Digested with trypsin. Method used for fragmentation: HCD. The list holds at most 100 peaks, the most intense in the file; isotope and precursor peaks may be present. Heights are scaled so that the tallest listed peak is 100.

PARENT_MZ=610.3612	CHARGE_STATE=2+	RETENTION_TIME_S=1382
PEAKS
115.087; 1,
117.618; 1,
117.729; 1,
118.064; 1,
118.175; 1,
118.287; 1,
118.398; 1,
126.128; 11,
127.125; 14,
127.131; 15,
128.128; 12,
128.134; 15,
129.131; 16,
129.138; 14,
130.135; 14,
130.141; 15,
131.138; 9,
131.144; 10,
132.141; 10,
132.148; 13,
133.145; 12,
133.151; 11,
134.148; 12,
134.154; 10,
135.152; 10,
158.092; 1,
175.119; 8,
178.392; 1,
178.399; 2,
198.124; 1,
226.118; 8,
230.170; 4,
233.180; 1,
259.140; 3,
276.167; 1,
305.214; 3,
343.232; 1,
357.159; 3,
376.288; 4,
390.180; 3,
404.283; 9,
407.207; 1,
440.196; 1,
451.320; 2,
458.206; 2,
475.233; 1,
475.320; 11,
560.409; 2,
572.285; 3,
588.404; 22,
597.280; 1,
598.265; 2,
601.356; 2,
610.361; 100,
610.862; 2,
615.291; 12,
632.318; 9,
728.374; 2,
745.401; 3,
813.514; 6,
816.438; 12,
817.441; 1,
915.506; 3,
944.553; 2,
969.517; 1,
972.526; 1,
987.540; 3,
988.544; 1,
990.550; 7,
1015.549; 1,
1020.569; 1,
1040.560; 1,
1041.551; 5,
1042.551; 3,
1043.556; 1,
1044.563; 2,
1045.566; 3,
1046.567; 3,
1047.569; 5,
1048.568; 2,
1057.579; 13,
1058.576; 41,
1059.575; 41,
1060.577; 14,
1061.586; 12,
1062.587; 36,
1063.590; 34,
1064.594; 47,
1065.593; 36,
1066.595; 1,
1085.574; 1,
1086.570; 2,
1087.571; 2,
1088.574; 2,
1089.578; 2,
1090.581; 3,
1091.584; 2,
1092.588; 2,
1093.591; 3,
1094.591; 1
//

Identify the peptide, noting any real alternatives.
(tmtpro)-VALPQMTR
Estimated probability: 99%

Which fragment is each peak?
610.361: prec++, 588.404: b3, 129.131: reporter ion, 130.141: reporter ion, 127.131: reporter ion, 128.134: reporter ion, 130.135: reporter ion, 127.125: reporter ion, 129.138: reporter ion, 132.148: reporter ion, 134.148: reporter ion, 128.128: reporter ion, 133.145: reporter ion, 615.291: y5-NH3, 816.438: y7, 126.128: reporter ion, 475.320: b2, 133.151: reporter ion, 132.141: reporter ion, 135.152: reporter ion, 134.154: reporter ion, 131.144: reporter ion, 632.318: y5, 131.138: reporter ion, 404.283: b1, 175.119: y1, 813.514: b5, 376.288: a1, 357.159: PQM internal, 745.401: y6, 259.140: y2-NH3, 305.214: whole tag, 390.180: y3-NH3, 610.862: prec++ isotope, 458.206: PQMT internal, 728.374: y6-NH3, 944.553: b6, 601.356: prec-H2O++, 560.409: a3, 158.092: y1-NH3, 276.167: y2, 407.207: y3, 817.441: y7 isotope